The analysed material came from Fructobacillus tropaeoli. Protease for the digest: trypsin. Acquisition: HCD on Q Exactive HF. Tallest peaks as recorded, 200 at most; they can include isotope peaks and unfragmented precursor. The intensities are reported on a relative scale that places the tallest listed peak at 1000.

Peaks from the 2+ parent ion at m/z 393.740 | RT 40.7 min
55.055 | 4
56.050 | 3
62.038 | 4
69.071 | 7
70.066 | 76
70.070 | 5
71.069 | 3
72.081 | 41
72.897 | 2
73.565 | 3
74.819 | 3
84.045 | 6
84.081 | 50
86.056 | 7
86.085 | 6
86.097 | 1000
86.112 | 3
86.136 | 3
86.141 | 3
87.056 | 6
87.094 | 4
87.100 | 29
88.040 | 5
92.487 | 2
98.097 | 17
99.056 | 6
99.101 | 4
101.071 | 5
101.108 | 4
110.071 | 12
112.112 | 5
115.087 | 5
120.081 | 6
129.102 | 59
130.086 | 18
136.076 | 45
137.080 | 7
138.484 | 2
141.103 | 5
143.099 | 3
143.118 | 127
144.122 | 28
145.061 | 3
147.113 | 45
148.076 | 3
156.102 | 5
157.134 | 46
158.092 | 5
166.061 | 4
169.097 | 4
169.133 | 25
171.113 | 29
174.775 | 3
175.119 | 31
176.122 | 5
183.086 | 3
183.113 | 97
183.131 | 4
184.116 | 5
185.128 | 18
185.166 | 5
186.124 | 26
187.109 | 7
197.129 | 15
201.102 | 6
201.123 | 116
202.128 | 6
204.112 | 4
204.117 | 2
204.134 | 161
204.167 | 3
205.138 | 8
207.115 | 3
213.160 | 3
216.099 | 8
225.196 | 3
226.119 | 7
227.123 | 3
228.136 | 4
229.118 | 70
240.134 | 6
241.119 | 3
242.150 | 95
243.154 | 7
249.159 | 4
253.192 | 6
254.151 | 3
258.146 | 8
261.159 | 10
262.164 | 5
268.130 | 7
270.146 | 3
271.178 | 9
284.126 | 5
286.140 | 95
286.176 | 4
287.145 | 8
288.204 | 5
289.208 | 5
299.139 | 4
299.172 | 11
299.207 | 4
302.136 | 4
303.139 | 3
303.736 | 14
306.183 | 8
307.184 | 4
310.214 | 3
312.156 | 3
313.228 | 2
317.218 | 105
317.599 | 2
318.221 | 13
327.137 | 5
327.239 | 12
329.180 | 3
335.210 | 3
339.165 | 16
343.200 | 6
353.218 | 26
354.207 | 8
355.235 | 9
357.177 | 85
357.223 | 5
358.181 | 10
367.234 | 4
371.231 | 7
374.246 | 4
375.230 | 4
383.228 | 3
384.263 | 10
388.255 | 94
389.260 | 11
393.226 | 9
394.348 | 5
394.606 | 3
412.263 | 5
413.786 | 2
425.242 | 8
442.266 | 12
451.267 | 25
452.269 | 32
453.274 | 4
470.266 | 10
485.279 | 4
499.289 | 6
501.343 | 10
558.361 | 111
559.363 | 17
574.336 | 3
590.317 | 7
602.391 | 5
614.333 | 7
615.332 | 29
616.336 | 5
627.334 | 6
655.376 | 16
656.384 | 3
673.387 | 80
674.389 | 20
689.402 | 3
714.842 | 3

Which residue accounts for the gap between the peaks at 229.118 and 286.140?
Difference 57.022, in line with glycine (G) (residue mass 57.021).

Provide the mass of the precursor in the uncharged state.
In daltons, 785.465, from (m/z − 1.00728) × 2.

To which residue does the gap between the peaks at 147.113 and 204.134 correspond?
That is a gap of 57.021, so it matches glycine (G) (residue mass 57.021).

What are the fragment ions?
y1	147.113
y2	204.134
y3	317.218
y4	388.255
y5	501.343
y6	558.361
y7	673.387
b2	229.118
b3	286.140
b5	470.266
y1-H2O	129.102
y1-NH3	130.086
y2-H2O	186.124
y2-NH3	187.109
y3-H2O	299.207
y4-NH3	371.231
y7-H2O	655.376
b3-H2O	268.130
a2	201.123
a3	258.146
a5	442.266
int GL-CO	143.118
int LA-CO	157.134
int GL	171.113
int LA	185.128
int GLA	242.150
int GLAL	355.235
int DGLA	357.177
K-NH3 immonium	84.081
L/I immonium	86.097
D immonium	88.040
K immonium	101.108
int GL-CO M+1	144.122
a2 M+1	202.128
y2 M+1	205.138
int GLA M+1	243.154
b3 M+1	287.145
y3 M+1	318.221
int DGLA M+1	358.181
y4 M+1	389.260
y6 M+1	559.363
y7-H2O M+1	656.384
y7 M+1	674.389

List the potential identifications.
LDGLALGK
Confidence: 99%

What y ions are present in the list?
y1, y2, y3, y4, y5, y6 and y7.

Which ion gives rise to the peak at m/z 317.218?
Assignment for m/z 317.218: y3, i.e. the last 3 residues (LGK), charge 1+.

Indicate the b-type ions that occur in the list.
b2, b3 and b5.

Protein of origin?
Phosphoribosylamine--glycine ligase (purD, A0A3F3H1I1), residues 146 to 153.